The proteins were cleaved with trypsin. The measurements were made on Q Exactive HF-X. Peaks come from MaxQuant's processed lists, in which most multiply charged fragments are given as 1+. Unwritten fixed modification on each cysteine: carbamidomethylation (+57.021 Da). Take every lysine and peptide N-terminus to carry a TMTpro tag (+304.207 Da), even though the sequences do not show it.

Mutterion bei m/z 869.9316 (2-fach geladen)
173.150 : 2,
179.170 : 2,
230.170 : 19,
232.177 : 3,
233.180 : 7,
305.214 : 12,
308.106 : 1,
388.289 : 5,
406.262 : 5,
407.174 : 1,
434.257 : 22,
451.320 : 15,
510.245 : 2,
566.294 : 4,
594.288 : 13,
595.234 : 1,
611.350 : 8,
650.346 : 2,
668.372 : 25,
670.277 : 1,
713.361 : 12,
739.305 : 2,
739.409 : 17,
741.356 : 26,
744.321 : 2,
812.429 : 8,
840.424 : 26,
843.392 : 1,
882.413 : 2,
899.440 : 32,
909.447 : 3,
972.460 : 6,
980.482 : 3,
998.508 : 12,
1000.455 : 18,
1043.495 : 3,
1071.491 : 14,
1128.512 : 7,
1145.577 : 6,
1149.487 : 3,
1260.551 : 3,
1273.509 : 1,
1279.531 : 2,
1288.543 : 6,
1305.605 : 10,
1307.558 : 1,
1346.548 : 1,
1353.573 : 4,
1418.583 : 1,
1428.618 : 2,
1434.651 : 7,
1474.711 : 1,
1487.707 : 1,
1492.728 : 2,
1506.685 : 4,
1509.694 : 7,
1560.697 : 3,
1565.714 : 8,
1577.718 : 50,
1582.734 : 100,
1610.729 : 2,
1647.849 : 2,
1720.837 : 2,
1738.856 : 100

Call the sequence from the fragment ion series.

The precursor, m/z 869.9316 with charge state 2+, has neutral mass 1737.849 Da.

y series | from C-terminus | start H2O + H+ (19.018):
y1 451.320: +432.302 = K(+304.21)
y2 611.350: +160.030 = C(+57.02)
y3 668.372: +57.022 = G
y4 739.409: +71.037 = A
y5 899.440: +160.031 = C(+57.02)
y6 998.508: +99.068 = V
y7 1145.577: +147.069 = F
y8 1305.605: +160.028 = C(+57.02)
Between the last y ion and the whole peptide (MH+): 433.25 = E with the terminal +304.21

The b ions, taken from the N-terminus, build up from a proton (1.007):
b1 434.257: +433.250 = E with the terminal +304.21
b2 594.288: +160.031 = C(+57.02)
b3 741.356: +147.068 = F
b4 840.424: +99.068 = V
b5 1000.455: +160.031 = C(+57.02)
b6 1071.491: +71.036 = A
b7 1128.512: +57.021 = G
b8 1288.543: +160.031 = C(+57.02)
Last b ion to MH+ minus water: 432.30 = K(+304.21)

The match is the peptide ECFVCAGCK. Its calculated mass is 1737.850 Da.

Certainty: 99%
Assigned peaks: 305.214 -> cleaved tag | 308.106 -> int CF | 406.262 -> a1 | 407.174 -> int CFV | 434.257 -> b1 | 451.320 -> y1 | 566.294 -> a2 | 594.288 -> b2 | 611.350 -> y2 | 668.372 -> y3 | 713.361 -> a3 | 739.409 -> y4 | 741.356 -> b3 | 812.429 -> a4 | 840.424 -> b4 | 882.413 -> y5-NH3 | 899.440 -> y5 | 972.460 -> a5 | 998.508 -> y6 | 1000.455 -> b5 | 1043.495 -> a6 | 1071.491 -> b6 | 1128.512 -> b7 | 1145.577 -> y7 | 1260.551 -> a8 | 1288.543 -> b8 | 1305.605 -> y8 | 1738.856 -> prec